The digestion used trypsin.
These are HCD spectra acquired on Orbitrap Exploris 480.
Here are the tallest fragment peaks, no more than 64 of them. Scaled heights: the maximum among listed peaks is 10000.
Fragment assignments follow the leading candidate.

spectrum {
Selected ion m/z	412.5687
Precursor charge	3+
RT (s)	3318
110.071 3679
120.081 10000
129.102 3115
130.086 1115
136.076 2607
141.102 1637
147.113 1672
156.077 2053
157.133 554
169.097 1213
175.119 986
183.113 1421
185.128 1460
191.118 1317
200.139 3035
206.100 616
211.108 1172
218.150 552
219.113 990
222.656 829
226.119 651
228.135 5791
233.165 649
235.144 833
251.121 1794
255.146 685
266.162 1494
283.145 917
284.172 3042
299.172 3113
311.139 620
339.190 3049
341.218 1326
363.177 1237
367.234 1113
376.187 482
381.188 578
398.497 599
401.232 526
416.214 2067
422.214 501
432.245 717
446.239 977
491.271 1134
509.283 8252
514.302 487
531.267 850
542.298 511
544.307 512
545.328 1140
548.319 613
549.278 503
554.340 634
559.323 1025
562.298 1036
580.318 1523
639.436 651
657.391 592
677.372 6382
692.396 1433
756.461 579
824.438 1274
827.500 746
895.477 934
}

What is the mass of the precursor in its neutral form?
Mass (neutral) 1234.684 Da, computed as (m/z − 1.00728) × 3.

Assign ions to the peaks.
F immonium (120.081), y4 (509.283), y6 (677.372), b2 (228.135), H immonium (110.071), y1-H2O (129.102), internal NLA (299.172), y6^2 (339.190), y2 (284.172), a2 (200.139), y1 (147.113), internal PA-CO (141.102), y5 (580.318), y2-H2O (266.162), internal LA (185.128), b3 (341.218), internal AF-CO (191.118), y7 (824.438), internal PQH (363.177), internal PA (169.097), b2-NH3 (211.108), y4-H2O (491.271), y1-NH3 (130.086), b5 (559.323), internal AF (219.113), internal NLAF (446.239), y8 (895.477), internal PAPQH (531.267), y4^2 (255.146), internal PQ (226.119), internal LA-CO (157.133), b5-NH3 (542.298)

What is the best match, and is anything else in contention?
INLAFPAPQHK
Match probability: 0.99

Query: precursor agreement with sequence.
Expected m/z 412.5680; deviation +1.6 ppm.

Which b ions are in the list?
b2, b3 and b5.

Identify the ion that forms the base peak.
The peak at m/z 120.081 comes from F immonium, that is, the immonium ion of phenylalanine.

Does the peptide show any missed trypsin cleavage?
None.